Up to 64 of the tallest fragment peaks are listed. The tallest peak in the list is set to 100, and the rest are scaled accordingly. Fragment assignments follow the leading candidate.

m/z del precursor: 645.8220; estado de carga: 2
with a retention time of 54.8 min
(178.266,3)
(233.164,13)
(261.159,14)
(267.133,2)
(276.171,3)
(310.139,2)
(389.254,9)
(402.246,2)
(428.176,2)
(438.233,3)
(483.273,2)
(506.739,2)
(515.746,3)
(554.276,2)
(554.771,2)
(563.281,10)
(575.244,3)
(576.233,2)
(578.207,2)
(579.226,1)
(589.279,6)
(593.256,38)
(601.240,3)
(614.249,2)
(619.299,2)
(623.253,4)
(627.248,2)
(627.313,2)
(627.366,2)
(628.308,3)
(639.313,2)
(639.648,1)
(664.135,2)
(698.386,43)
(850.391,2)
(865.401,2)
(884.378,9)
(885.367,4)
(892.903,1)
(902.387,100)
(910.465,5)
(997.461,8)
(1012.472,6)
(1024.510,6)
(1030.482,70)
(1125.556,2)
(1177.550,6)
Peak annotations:
m/z 233.164: a(2)
m/z 261.159: b(2)
m/z 267.133: y(2)
m/z 276.171: int(FK)
m/z 310.139: int(PPD)
m/z 389.254: b(3)
m/z 428.176: int(PDNT)
m/z 438.233: int(KPPD)
m/z 506.739: y(9)-H2O++
m/z 515.746: y(9)++
m/z 554.276: b(10)-H2O++
m/z 554.771: b(10)-NH3++
m/z 563.281: b(10)++
m/z 575.244: y(5)-H2O
m/z 576.233: y(5)-NH3
m/z 589.279: y(10)++
m/z 593.256: y(5)
m/z 698.386: b(6)
m/z 884.378: y(8)-H2O
m/z 885.367: y(8)-NH3
m/z 902.387: y(8)
m/z 910.465: b(8)
m/z 1012.472: y(9)-H2O
m/z 1024.510: b(9)
m/z 1030.482: y(9)
m/z 1125.556: b(10)
m/z 1177.550: y(10)
Top candidate: IFKPPDPDNTF, 99%
PTMs: none | Formula: C61H87N13O18 | Calculated monoisotopic mass: 1289.6292 Da | Error: +0.2 ppm | Matched intensity: 88% | Bonds covered: 7 of 10 | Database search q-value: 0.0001 | From protein: Modulator of apoptosis 1 (MOAP1, Q96BY2) | Protein positions: 92-102 | Residues the ladder does not order: P4-D6, P7-D8

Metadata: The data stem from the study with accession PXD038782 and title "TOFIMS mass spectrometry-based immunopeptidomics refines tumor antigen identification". The analysed material came from Homo sapiens. Sample conditions: extract: HLA ligand immunoaffinity purification; method: Orbitrap Fusion Lumos DDA. Peptides analyzed as is, no protease digest. Fragmentation was carried out by CID.